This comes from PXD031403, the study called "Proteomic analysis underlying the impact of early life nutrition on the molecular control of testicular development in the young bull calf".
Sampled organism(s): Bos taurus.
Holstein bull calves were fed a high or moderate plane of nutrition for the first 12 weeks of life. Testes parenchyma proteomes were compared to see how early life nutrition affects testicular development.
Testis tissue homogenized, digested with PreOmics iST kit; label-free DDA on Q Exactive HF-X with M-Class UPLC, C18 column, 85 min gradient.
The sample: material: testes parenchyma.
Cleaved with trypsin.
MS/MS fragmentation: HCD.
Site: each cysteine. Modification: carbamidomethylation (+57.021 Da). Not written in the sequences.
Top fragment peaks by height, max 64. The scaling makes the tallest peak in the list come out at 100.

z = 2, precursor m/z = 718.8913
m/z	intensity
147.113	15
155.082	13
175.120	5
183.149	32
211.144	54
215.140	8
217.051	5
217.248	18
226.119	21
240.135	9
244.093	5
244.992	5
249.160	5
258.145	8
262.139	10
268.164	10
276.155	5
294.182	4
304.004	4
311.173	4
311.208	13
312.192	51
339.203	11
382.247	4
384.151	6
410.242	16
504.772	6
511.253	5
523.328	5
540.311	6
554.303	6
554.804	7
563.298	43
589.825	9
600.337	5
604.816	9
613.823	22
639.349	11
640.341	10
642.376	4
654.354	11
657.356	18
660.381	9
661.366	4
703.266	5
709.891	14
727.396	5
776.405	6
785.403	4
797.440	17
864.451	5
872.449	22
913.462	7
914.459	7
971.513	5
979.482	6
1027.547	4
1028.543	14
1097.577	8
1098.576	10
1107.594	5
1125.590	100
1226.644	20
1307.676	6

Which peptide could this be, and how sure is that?
1. PLTPGVSQGPQIDK 0.99

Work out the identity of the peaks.
y1	147.113
y2	262.139
y5	600.337
y6	657.356
y8	872.449
y9	971.513
y10	1028.543
y11	1125.590
y11 2+	563.298
y12	1226.644
y12 2+	613.823
b2	211.144
b3	312.192
y6-H2O	639.349
y12-H2O 2+	604.816
y13-H2O 2+	661.366
b3-H2O	294.182
a2	183.149
prec-H2O 2+	709.891
internal PG	155.082
internal LT	215.140
internal PQ	226.119
internal PQI	339.203